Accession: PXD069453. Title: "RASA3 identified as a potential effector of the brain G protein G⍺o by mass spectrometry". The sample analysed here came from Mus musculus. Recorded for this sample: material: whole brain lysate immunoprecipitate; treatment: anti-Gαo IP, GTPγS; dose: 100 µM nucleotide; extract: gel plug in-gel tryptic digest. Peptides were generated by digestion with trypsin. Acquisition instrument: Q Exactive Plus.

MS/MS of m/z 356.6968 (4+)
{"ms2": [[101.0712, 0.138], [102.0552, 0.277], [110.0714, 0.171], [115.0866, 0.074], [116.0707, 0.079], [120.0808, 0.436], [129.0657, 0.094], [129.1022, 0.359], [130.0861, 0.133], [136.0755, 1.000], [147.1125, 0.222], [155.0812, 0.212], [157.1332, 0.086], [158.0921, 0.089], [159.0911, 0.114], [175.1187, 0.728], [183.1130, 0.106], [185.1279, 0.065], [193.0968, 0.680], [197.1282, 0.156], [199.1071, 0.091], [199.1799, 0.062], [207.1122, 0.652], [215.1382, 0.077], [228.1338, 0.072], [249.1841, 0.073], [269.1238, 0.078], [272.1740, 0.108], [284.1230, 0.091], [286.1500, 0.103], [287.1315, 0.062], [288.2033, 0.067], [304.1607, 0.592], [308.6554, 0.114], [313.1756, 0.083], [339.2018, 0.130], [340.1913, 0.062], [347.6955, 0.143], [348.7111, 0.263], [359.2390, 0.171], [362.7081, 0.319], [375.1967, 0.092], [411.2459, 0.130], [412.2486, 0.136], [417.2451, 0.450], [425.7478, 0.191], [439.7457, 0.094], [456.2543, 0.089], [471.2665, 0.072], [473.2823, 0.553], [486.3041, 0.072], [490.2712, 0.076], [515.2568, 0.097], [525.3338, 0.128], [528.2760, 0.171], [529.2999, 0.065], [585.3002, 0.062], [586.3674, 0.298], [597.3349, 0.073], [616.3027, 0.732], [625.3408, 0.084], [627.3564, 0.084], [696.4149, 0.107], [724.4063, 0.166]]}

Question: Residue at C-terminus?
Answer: The residue is arginine (R).

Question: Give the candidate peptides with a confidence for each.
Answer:
  GRKEPGVPGELER	0.99

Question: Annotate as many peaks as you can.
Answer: imm(E) (102.0552), y1-NH3 (158.0921), y1 (175.1187), int(EPG) (284.1230), y2-H2O (286.1500), y2-NH3 (287.1315), y2 (304.1607), b6^2 (313.1756), b7^2 (362.7081), y3 (417.2451), b9^2 (439.7457), y12^3 (456.2543), b4 (471.2665), y4-H2O (528.2760), y5-H2O (585.3002), b6 (625.3408), a7 (696.4149), b7 (724.4063)

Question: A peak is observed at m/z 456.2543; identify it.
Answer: The ion y12^3 gives the peak at m/z 456.2543; it corresponds to the last 12 residues (RKEPGVPGELER), charge 3+.

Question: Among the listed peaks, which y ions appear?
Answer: y1, y2, y3 and y12.

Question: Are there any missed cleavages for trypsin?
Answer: The count is 2, after R2 and K3.